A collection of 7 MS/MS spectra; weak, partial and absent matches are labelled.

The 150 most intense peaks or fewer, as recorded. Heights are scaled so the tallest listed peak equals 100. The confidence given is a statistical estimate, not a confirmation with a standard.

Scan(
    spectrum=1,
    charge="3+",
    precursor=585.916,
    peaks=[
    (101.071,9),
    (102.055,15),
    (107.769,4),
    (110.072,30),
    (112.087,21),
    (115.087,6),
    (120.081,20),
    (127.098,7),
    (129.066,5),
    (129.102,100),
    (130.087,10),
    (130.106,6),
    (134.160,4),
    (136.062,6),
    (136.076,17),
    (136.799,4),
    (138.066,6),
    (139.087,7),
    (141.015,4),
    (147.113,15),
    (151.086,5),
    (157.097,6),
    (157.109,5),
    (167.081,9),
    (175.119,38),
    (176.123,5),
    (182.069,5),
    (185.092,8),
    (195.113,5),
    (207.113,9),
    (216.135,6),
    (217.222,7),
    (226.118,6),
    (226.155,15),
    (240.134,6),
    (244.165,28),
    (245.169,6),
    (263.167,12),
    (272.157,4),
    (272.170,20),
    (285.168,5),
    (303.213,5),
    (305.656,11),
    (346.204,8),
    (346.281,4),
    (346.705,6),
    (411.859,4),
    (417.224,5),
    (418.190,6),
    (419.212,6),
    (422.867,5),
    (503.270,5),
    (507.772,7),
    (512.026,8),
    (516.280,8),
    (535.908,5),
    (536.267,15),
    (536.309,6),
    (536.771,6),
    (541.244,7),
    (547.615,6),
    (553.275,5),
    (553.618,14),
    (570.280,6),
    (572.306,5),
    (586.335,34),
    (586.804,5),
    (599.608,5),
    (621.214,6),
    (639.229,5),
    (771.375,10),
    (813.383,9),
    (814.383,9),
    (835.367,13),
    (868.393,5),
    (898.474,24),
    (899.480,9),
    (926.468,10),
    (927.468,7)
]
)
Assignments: none made
Peptide call: no reliable match

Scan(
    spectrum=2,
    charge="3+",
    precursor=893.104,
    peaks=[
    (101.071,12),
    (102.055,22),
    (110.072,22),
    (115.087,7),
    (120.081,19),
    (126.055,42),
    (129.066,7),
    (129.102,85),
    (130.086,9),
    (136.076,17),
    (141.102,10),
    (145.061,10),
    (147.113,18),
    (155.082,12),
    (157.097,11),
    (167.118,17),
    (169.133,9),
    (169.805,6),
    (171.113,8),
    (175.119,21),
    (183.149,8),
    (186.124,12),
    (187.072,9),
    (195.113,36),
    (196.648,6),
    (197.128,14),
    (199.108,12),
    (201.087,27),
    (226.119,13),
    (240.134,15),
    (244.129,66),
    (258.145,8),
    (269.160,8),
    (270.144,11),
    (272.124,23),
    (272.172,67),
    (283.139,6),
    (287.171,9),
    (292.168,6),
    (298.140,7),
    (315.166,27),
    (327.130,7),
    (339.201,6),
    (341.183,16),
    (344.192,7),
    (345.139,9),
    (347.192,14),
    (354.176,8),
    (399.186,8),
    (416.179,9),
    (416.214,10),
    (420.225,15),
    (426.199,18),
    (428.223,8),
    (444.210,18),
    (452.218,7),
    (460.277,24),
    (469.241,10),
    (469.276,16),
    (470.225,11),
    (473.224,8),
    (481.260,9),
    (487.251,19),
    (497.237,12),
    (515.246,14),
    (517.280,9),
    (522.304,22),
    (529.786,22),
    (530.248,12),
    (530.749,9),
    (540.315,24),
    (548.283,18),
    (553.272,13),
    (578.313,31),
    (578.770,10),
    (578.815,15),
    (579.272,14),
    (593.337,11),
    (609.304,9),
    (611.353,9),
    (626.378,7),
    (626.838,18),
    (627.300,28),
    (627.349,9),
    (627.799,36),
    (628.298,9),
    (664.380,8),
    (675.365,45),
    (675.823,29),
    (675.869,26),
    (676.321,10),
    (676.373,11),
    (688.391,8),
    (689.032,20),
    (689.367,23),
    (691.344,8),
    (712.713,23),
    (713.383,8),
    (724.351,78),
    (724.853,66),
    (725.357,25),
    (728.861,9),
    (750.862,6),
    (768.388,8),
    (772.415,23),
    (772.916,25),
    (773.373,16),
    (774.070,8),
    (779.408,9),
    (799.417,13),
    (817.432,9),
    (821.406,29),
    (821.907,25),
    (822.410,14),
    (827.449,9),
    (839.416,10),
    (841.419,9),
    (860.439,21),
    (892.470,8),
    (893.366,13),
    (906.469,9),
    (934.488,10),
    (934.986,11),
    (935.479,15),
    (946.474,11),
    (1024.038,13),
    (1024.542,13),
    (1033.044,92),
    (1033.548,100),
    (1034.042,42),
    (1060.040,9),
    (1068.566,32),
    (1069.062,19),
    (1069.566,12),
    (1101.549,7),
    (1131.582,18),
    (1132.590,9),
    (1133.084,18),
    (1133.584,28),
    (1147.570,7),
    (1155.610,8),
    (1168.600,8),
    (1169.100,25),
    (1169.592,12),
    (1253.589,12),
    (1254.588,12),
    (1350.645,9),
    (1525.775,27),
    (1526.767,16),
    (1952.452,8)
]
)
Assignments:
* 147.11 = y1 +K
* 347.19 = y3 +AE
* 460.28 = y4 +L
* 688.39 = y6 +LD
* 817.43 = y7 +E
* 946.47 = y8 +E
* 1131.58 = y10 +GK
* 145.06 = b2 +SG
* 244.13 = b3 +V
* 315.17 = b4 +A
* 444.21 = b5 +E
* 515.25 = b6 +A
* 768.39 = b9 +PVG
* 129.10 = y1-18
* 130.09 = y1-17
* 258.15 = y2-18
* 799.42 = y7-18
* 1525.78 = y14-98
* 906.47 = y17-98^2
* 1033.04 = y20-98^2
* 1068.57 = y21-98^2
* 1133.08 = y22-98^2
* 1168.60 = y23-98^2
* 226.12 = b3-18
* 426.20 = b5-18
* 497.24 = b6-18
* 287.17 = a4
* 416.21 = a5
* 487.25 = a6
* 860.44 = parent-98^3
* 272.12 = AEA internal
* 298.14 = EAP internal
* 341.18 = PVGS internal
* 344.19 = GSKA internal
* 469.28 = PVGSK internal
* 540.32 = PVGSKA internal
* 102.06 = immonium E
* 1033.55 = y20-98^2 iso1
* 1034.04 = y20-98^2 iso2
* 1069.06 = y21-98^2 iso1
* 1069.57 = y21-98^2 iso2
* 1132.59 = y10 iso1
* 1133.58 = y22-98^2 iso1
* 1526.77 = y14-98 iso1
Peptide call: SGVAEAPVGSKAPS[Phospho]IDGKEELDLAEK
Confidence: 60%
Alternative assignments: SGVAEAPVGS[Phospho]KAPSIDGKEELDLAEK, 40%
Positional isomers that this scan does not fully resolve.

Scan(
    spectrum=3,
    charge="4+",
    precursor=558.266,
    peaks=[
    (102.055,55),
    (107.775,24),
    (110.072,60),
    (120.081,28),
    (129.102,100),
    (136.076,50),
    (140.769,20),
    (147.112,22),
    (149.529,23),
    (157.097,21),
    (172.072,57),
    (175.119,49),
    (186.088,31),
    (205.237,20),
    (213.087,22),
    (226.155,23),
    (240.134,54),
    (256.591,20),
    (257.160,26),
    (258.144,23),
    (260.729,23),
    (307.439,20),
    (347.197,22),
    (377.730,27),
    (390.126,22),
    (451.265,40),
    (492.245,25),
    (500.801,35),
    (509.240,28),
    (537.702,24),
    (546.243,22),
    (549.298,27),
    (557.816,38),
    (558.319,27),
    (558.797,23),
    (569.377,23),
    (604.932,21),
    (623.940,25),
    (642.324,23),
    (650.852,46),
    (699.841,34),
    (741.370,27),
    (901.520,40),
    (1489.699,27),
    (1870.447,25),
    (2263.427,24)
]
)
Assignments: none made
Peptide call: not identified

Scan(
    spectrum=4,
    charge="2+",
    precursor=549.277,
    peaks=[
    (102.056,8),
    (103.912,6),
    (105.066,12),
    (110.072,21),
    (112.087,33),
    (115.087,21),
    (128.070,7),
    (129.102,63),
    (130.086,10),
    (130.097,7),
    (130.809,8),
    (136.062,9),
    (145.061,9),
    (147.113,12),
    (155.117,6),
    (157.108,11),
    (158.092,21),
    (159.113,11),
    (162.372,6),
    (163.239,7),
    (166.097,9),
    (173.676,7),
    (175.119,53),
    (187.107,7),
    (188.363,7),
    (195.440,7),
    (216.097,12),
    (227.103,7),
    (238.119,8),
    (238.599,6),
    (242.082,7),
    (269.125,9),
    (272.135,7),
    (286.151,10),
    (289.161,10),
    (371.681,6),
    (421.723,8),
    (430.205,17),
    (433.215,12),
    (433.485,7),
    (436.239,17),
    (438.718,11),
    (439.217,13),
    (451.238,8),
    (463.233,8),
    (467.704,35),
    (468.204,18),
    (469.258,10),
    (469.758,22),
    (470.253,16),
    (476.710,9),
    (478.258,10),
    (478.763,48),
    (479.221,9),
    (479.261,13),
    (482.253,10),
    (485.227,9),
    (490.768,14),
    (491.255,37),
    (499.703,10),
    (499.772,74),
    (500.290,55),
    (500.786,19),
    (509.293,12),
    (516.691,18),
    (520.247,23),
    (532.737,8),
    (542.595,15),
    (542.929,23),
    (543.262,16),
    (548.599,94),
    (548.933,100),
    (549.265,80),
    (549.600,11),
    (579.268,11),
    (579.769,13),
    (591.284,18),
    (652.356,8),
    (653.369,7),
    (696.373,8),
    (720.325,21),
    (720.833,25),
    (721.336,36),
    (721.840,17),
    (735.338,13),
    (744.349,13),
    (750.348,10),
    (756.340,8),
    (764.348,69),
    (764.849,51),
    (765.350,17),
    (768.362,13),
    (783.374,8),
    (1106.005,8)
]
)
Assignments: none made
Peptide call: no confident match

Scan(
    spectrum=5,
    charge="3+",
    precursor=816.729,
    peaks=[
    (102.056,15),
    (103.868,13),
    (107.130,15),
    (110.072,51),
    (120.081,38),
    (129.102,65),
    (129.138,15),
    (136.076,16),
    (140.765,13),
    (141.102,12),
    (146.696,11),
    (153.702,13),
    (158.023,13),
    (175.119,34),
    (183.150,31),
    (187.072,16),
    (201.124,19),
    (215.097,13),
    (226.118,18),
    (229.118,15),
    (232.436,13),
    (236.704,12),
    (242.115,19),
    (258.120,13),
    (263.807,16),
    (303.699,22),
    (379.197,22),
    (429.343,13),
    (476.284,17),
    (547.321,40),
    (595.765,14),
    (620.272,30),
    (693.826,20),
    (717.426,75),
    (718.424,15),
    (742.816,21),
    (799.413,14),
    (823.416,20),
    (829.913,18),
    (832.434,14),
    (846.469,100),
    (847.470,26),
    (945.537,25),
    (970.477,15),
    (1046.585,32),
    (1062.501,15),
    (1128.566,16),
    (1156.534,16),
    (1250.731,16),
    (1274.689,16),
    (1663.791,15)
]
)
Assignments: none made
Peptide call: no confident match

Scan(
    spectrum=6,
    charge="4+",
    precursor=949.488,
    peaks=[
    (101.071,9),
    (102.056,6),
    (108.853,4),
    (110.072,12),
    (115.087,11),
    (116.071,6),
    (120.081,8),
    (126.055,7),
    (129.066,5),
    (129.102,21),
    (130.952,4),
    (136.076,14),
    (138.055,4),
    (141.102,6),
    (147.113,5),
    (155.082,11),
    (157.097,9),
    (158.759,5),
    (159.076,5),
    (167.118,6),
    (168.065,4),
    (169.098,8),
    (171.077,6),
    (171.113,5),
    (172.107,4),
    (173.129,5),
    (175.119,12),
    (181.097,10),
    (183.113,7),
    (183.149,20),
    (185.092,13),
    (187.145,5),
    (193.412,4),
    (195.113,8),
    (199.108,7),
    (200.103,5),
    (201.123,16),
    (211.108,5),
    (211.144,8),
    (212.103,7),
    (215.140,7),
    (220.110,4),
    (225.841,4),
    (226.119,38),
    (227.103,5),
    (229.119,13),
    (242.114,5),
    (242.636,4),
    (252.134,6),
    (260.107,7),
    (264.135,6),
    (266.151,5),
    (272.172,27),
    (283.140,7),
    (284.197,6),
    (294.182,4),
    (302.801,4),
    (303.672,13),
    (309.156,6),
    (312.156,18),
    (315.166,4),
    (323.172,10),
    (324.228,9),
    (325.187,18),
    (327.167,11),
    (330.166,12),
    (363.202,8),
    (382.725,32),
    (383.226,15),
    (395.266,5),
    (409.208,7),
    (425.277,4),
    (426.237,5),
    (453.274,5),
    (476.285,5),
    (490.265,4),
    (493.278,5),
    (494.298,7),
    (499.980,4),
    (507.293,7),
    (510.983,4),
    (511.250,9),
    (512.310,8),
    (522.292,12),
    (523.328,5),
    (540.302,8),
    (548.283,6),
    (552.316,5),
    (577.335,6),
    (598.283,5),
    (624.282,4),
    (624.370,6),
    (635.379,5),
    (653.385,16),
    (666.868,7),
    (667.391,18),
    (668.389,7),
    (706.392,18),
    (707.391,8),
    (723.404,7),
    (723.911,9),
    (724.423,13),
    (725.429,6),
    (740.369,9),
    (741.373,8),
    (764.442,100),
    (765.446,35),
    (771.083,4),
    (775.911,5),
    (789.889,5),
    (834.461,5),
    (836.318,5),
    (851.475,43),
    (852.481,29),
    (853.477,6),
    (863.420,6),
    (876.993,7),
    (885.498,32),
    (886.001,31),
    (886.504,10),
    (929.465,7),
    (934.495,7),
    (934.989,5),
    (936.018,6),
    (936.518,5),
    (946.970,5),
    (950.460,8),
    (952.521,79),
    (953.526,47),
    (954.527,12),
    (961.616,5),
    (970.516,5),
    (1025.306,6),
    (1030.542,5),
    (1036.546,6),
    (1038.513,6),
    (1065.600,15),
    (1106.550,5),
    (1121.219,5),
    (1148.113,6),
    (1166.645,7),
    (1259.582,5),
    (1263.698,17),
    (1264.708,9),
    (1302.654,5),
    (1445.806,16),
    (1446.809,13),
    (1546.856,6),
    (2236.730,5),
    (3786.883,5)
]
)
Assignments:
* 175.12 = y1 +R
* 272.17 = y2 +P
* 667.39 = y6
* 764.44 = y7 +P
* 382.73 = y7^2
* 851.48 = y8 +S
* 426.24 = y8^2
* 952.52 = y9 +T
* 1065.60 = y10 +I
* 1166.65 = y11 +T
* 1263.70 = y12 +P
* 934.50 = y17^2
* 229.12 = b2 +EV
* 330.17 = b3 +T
* 540.30 = b5 +PI
* 653.39 = b6 +L
* 724.42 = b7 +A
* 666.87 = y13-98^2
* 1445.81 = y14-98
* 723.40 = y14-98^2
* 885.50 = y17-98^2
* 936.02 = y18-98^2
* 211.11 = b2-18
* 312.16 = b3-18
* 409.21 = b4-18
* 522.29 = b5-18
* 635.38 = b6-18
* 102.06 = a1
* 201.12 = a2
* 512.31 = a5
* 155.08 = GP internal
* 157.10 = SP-28 internal
* 167.12 = PP-28 internal
* 171.11 = TP-28 internal
* 172.11 = AQ-28 internal
* 181.10 = TP-18 internal
* 183.15 = PI-28 internal
* 185.09 = SP internal
* 187.15 = TI-28 internal
* 195.11 = PP internal
* 199.11 = TP internal
* 200.10 = AQ internal
* 211.14 = PI internal
* 212.10 = PN internal
* 215.14 = TI internal
* 226.12 = PQ internal
* 242.11 = SGP internal
* 283.14 = GPQ internal
* 309.16 = PPN internal
* 324.23 = PIL internal
* 325.19 = PQV internal
* 327.17 = PQT internal
* 395.27 = PILA internal
* 425.28 = TPIL internal
* 493.28 = PPNAL internal
* 523.33 = PILAQ internal
* 624.37 = PILAQT internal
* 101.07 = immonium Q
* 383.23 = y7^2 iso1
* 668.39 = y6 iso1
* 723.91 = y14-98^2 iso1
* 725.43 = b7 iso1
* 765.45 = y7 iso1
* 852.48 = y8 iso1
* 853.48 = y8 iso2
* 886.00 = y17-98^2 iso1
* 886.50 = y17-98^2 iso2
* 934.99 = y17^2 iso1
* 936.52 = y18-98^2 iso1
* 953.53 = y9 iso1
* 954.53 = y9 iso2
* 1264.71 = y12 iso1
* 1446.81 = y14-98 iso1
Peptide call: EVTPILAQTQSSGPQTSTTPQVLS[Phospho]PTITSPPNALPR
Confidence: 99%

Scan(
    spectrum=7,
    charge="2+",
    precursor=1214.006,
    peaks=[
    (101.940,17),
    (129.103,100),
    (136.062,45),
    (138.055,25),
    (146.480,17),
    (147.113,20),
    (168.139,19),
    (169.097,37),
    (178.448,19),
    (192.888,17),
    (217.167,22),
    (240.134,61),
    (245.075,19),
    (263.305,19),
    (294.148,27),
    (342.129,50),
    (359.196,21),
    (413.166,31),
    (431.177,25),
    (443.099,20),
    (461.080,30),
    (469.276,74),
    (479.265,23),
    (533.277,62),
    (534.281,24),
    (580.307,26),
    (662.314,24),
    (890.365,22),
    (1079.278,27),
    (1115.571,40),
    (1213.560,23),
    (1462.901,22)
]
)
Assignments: none made
Peptide call: no confident match

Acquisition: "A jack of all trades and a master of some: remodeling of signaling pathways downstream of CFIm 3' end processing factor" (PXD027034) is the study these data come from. Source species: Homo sapiens. The instrument used was Q Exactive HF.